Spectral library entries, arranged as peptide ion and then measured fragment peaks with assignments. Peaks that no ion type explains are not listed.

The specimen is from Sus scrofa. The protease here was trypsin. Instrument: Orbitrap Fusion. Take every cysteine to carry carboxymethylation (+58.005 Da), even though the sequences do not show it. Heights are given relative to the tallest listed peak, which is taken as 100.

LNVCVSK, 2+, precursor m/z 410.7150
mz:129.102; intensity:56; annotation:y1-H2O+
mz:130.086; intensity:20; annotation:y1-NH3+
mz:147.113; intensity:34; annotation:y1+
mz:169.098; intensity:7; annotation:internal VS-H2O
mz:186.124; intensity:24; annotation:internal NV-CO
mz:187.108; intensity:8; annotation:internal VS
mz:200.139; intensity:17; annotation:a2+
mz:211.108; intensity:36; annotation:b2-NH3+
mz:214.119; intensity:19; annotation:internal NV
mz:216.134; intensity:19; annotation:y2-H2O+
mz:228.134; intensity:70; annotation:b2+
mz:233.095; intensity:13; annotation:internal VC-CO
mz:234.145; intensity:100; annotation:y2+
mz:261.091; intensity:26; annotation:internal VC
mz:330.112; intensity:8; annotation:internal CVS-H2O
mz:333.214; intensity:54; annotation:y3+
mz:348.123; intensity:9; annotation:internal CVS
mz:360.158; intensity:7; annotation:internal VCV
mz:375.134; intensity:22; annotation:internal NVC
mz:476.216; intensity:6; annotation:y4-H2O+
mz:494.228; intensity:85; annotation:y4+
mz:593.296; intensity:95; annotation:y5+
mz:690.312; intensity:56; annotation:y6-NH3+
mz:707.339; intensity:68; annotation:y6+
P(correct): 0.99

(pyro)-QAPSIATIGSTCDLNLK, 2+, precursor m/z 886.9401
mz:349.152; intensity:15; annotation:b4-H2O+
mz:367.162; intensity:8; annotation:b4+
mz:374.241; intensity:8; annotation:y3+
mz:452.252; intensity:18; annotation:a5+
mz:462.235; intensity:36; annotation:b5-H2O+
mz:480.246; intensity:25; annotation:b5+
mz:551.284; intensity:14; annotation:b6+
mz:634.322; intensity:26; annotation:b7-H2O+
mz:652.324; intensity:7; annotation:b7+
mz:747.402; intensity:11; annotation:b8-H2O+
mz:763.368; intensity:7; annotation:y6+
mz:864.417; intensity:12; annotation:y7+
mz:951.446; intensity:13; annotation:y8+
mz:990.453; intensity:6; annotation:y9-H2O+
mz:1008.468; intensity:100; annotation:y9+
mz:1121.551; intensity:24; annotation:y10+
mz:1222.598; intensity:37; annotation:y11+
mz:1275.638; intensity:8; annotation:y12-H2O+
mz:1293.634; intensity:25; annotation:y12+
P(correct): 0.99

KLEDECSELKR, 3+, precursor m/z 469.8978
mz:175.119; intensity:77; annotation:y1+
mz:208.653; intensity:19; annotation:y3++
mz:215.139; intensity:25; annotation:internal LE-CO
mz:243.133; intensity:15; annotation:internal LE
mz:245.077; intensity:20; annotation:internal ED
mz:303.215; intensity:25; annotation:y2+
mz:316.692; intensity:14; annotation:y5++
mz:397.197; intensity:24; annotation:y6++
mz:416.300; intensity:50; annotation:y3+
mz:452.717; intensity:21; annotation:y7-H2O++
mz:461.722; intensity:26; annotation:y7++
mz:463.894; intensity:16; annotation:parent-H2O+++
mz:464.224; intensity:96; annotation:parent-NH3+++
mz:486.254; intensity:19; annotation:b4+
mz:519.236; intensity:34; annotation:y8++
mz:545.341; intensity:33; annotation:y4+
mz:574.751; intensity:54; annotation:y9-H2O++
mz:583.756; intensity:60; annotation:y9++
mz:615.302; intensity:16; annotation:b5+
mz:632.373; intensity:46; annotation:y5+
mz:640.300; intensity:100; annotation:y10++
mz:793.388; intensity:33; annotation:y6+
mz:863.356; intensity:15; annotation:b7+
mz:922.436; intensity:16; annotation:y7+
mz:1037.459; intensity:40; annotation:y8+
P(correct): 0.99

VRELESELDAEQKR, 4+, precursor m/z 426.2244
mz:175.118; intensity:27; annotation:y1+
mz:189.087; intensity:29; annotation:internal ES-CO
mz:199.071; intensity:8; annotation:internal ES-H2O
mz:201.123; intensity:23; annotation:internal LD-CO
mz:217.081; intensity:33; annotation:internal ES
mz:229.118; intensity:16; annotation:internal LD
mz:239.150; intensity:22; annotation:b2-NH3+
mz:256.176; intensity:16; annotation:b2+
mz:303.214; intensity:11; annotation:y2+
mz:316.180; intensity:41; annotation:y5++
mz:357.224; intensity:20; annotation:a3+
mz:373.693; intensity:45; annotation:y6++
mz:385.219; intensity:74; annotation:b3+
mz:413.211; intensity:7; annotation:b7-H2O++
mz:430.235; intensity:75; annotation:y7++
mz:431.272; intensity:30; annotation:y3+
mz:470.309; intensity:34; annotation:a4+
mz:485.752; intensity:30; annotation:y8-H2O++
mz:494.757; intensity:13; annotation:y8++
mz:498.304; intensity:87; annotation:b4+
mz:528.278; intensity:11; annotation:internal RELE
mz:529.273; intensity:12; annotation:y9-H2O++
mz:538.273; intensity:50; annotation:y9++
mz:560.315; intensity:34; annotation:y4+
mz:593.790; intensity:12; annotation:y10-H2O++
mz:599.352; intensity:14; annotation:a5+
mz:627.347; intensity:49; annotation:b5+
mz:631.353; intensity:69; annotation:y5+
mz:696.366; intensity:16; annotation:b6-H2O+
mz:714.379; intensity:13; annotation:b6+
mz:728.365; intensity:8; annotation:y6-H2O+
mz:729.355; intensity:10; annotation:y6-NH3+
mz:746.379; intensity:100; annotation:y6+
mz:843.420; intensity:8; annotation:b7+
mz:859.463; intensity:38; annotation:y7+
P(correct): 0.99

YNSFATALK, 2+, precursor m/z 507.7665
mz:120.081; intensity:17; annotation:imm(F)
mz:129.102; intensity:36; annotation:y1-H2O+
mz:130.086; intensity:11; annotation:y1-NH3+
mz:136.075; intensity:100; annotation:imm(Y)
mz:147.113; intensity:19; annotation:y1+
mz:202.083; intensity:4; annotation:internal NS
mz:250.118; intensity:8; annotation:a2+
mz:260.197; intensity:16; annotation:y2+
mz:261.087; intensity:17; annotation:b2-NH3+
mz:278.114; intensity:25; annotation:b2+
mz:331.235; intensity:10; annotation:y3+
mz:432.283; intensity:13; annotation:y4+
mz:503.320; intensity:28; annotation:y5+
mz:650.387; intensity:17; annotation:y6+
mz:719.418; intensity:4; annotation:y7-H2O+
mz:737.421; intensity:55; annotation:y7+
mz:834.437; intensity:13; annotation:y8-NH3+
mz:851.465; intensity:20; annotation:y8+
P(correct): 0.99

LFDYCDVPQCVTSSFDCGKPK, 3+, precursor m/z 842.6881
mz:226.118; intensity:9; annotation:internal PQ
mz:233.164; intensity:62; annotation:a2+
mz:244.165; intensity:18; annotation:y2+
mz:251.102; intensity:9; annotation:internal DY-CO
mz:261.159; intensity:18; annotation:b2+
mz:277.048; intensity:7; annotation:internal CD
mz:279.098; intensity:8; annotation:internal DY
mz:376.186; intensity:32; annotation:b3+
mz:387.133; intensity:6; annotation:internal PQC
mz:440.112; intensity:13; annotation:internal DYC
mz:486.204; intensity:6; annotation:internal VPQC
mz:555.140; intensity:21; annotation:internal DYCD
mz:590.295; intensity:14; annotation:y5+
mz:705.316; intensity:7; annotation:y6+
mz:806.853; intensity:100; annotation:y14++
mz:852.388; intensity:8; annotation:y7+
mz:856.389; intensity:17; annotation:y15++
mz:913.901; intensity:8; annotation:y16++
mz:939.425; intensity:9; annotation:y8+
mz:994.409; intensity:16; annotation:y17++
mz:1026.456; intensity:22; annotation:y9+
mz:1075.950; intensity:13; annotation:y18++
mz:1127.506; intensity:35; annotation:y10+
mz:1133.456; intensity:16; annotation:y19++
mz:1133.960; intensity:30; annotation:y19++ iso1
mz:1226.569; intensity:9; annotation:y11+
mz:1387.588; intensity:14; annotation:y12+
mz:1612.695; intensity:46; annotation:y14+
P(correct): 0.99